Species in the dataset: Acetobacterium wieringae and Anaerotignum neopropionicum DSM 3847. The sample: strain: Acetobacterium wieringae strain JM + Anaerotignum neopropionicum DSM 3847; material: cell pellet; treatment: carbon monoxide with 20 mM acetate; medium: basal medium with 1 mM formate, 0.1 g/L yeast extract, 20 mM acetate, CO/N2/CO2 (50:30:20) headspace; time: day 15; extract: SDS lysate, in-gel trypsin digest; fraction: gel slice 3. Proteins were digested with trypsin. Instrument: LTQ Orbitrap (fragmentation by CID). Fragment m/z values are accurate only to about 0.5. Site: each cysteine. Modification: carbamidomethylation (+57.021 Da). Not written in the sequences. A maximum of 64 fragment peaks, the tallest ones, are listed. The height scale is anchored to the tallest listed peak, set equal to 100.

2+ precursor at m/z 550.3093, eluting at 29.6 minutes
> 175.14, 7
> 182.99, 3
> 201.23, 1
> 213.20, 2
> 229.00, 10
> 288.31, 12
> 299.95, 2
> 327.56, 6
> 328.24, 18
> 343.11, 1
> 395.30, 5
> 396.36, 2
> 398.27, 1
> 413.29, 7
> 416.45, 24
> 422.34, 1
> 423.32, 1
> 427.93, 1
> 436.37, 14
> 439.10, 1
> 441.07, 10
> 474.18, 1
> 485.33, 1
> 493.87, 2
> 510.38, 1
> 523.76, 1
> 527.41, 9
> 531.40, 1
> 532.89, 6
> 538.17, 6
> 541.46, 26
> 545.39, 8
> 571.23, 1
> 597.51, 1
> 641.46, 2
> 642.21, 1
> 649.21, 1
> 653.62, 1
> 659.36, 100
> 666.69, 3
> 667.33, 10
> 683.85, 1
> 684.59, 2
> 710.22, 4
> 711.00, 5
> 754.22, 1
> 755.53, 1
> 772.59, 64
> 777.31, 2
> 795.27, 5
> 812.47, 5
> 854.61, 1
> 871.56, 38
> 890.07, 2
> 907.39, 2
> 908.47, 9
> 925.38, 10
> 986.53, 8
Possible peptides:
  IDVLNEQIR | very strong
Mods: none; Formula: C47H82N14O16; Calculated monoisotopic mass: 1098.6033 Da; Precursor mass error: +0.7 ppm; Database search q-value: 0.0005; Order not shown by the fragments: none
Fragment assignments: 175.14 [y(1)] | 229.00 [b(2)] | 288.31 [y(2)] | 328.24 [b(3)] | 413.29 [a(4)] | 416.45 [y(3)] | 436.37 [y(7)++] | 441.07 [b(4)] | 527.41 [y(4)-H2O or a(5)] | 538.17 [b(5)-NH3] | 541.46 [parent-H2O++] | 545.39 [y(4)] | 659.36 [y(5)] | 667.33 [b(6)-NH3] | 772.59 [y(6)] | 795.27 [b(7)-NH3] | 812.47 [b(7)] | 871.56 [y(7)] | 908.47 [b(8)-NH3] | 925.38 [b(8)] | 986.53 [y(8)]